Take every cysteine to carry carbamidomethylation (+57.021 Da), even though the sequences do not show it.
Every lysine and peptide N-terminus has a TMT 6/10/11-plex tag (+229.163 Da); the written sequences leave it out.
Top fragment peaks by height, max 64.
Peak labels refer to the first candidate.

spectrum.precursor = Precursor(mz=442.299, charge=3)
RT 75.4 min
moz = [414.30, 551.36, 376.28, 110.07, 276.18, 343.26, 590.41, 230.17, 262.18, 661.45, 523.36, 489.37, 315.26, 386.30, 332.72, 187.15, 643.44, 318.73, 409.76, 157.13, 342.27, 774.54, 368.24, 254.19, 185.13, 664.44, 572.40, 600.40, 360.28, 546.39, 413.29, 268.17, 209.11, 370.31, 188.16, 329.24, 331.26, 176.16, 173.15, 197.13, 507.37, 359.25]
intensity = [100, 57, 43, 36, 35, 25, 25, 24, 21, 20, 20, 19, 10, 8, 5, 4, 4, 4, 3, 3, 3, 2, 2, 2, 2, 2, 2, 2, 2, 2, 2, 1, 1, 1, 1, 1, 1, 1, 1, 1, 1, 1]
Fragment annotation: b2 = 414.30; b3 = 551.36; y1 = 376.28; imm(H) = 110.07; b3++ = 276.18; b1 = 343.26; y3 = 590.41; intact tag = 230.17; y4 = 661.45; a3 = 523.36; y2 = 489.37; a1 = 315.26; a2 = 386.30; b4++ = 332.72; y4-H2O = 643.44; b6-H2O++ = 409.76; int. LA-CO = 157.13; y5 = 774.54; b5++ = 368.24; int. LA = 185.13; b4 = 664.44; y3-H2O = 572.40; int. AH = 209.11; y1-NH3 = 359.25
Proposed sequence: IAHLATIK - 0.99
Mods: only the fixed ones
Formula: C56[13C]8H111N13[15N]2O14
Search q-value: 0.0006
Species: Desulfitobacterium hafniense
Specificity: one end was not made by the enzyme

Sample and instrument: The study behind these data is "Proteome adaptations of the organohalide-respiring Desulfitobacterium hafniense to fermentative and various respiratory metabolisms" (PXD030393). The origin of the sample is Desulfitobacterium hafniense DCB-2. Recorded for this sample: strain: DCB-2; material: cells; extract: OFF-Gel peptide fraction; fraction: 12. The peptides come from proteins digested with trypsin. MS2 spectra: HCD, acquired on Orbitrap Fusion Lumos.